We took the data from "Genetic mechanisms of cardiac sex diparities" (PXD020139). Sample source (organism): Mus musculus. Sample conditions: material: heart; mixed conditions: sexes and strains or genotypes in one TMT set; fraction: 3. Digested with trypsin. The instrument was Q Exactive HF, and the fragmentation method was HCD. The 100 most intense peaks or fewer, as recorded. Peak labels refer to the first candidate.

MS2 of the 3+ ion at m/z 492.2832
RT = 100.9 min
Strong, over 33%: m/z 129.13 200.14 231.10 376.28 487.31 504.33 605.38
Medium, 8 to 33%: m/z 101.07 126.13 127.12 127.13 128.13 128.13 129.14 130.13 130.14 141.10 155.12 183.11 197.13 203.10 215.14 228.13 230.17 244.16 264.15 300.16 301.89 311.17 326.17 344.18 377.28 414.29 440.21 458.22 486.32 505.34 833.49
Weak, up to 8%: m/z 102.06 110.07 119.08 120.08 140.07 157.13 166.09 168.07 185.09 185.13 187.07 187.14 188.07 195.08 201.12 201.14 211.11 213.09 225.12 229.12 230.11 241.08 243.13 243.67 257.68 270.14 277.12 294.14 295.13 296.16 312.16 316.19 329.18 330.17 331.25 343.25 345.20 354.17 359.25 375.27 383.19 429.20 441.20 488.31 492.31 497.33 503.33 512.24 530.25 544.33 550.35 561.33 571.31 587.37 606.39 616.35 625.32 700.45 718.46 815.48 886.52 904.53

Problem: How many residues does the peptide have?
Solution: 11 amino acid residues.

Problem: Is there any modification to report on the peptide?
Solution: Yes. To be listed: a TMT 6/10/11-plex tag on K11.

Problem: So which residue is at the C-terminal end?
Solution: Lysine, symbol K.

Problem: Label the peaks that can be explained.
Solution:
376.28  y1 +K[TMT6plex]
504.33  y2 +Q
605.38  y3 +T
718.46  y4 +L
833.49  y5 +D
904.53  y6 +A
228.13  b2 +NI
329.18  b3 +T
458.22  b4 +E
571.31  b5 +I
359.25  y1-17
486.32  y2-18
487.31  y2-17
244.16  y2-17^2
587.37  y3-18
700.45  y4-18
815.48  y5-18
886.52  y6-18
211.11  b2-17
311.17  b3-18
312.16  b3-17
440.21  b4-18
441.20  b4-17
625.32  b6-17
200.14  a2
157.13  IA-28 internal
185.13  IA internal
187.07  AD internal
187.14  IT-28 internal
197.13  IT-18 internal
201.12  DL-28 internal
203.10  TE-28 internal
213.09  TE-18 internal
215.14  IT internal
225.12  EI-18 internal
229.12  DL internal
230.11  TQ internal
231.10  TE internal
243.13  EI internal
300.16  IAD internal
326.17  ITE-18 internal
330.17  DLT internal
344.18  ITE internal
429.20  EIAD internal
101.07  immonium Q
102.06  immonium E
230.17  cleaved tag
126.13  tag reporter
127.12  tag reporter
127.13  tag reporter
128.13  tag reporter
128.13  tag reporter
129.13  tag reporter
129.14  tag reporter
130.13  tag reporter
130.14  tag reporter
201.14  a2 iso1
377.28  y1 iso1
488.31  y2-17 iso1
505.34  y2 iso1
606.39  y3 iso1

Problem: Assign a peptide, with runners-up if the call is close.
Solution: NITEIADLTQK[TMT6plex] (0.99)

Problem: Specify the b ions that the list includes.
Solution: b2, b3, b4 and b5.

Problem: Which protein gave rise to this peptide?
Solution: Troponin I, cardiac muscle (Tnni3, P48787), residues 122 to 132.

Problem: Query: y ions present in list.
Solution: y1, y2, y3, y4, y5 and y6.

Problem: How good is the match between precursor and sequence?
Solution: Compared with the calculated m/z (492.2820), the error amounts to +2.4 ppm.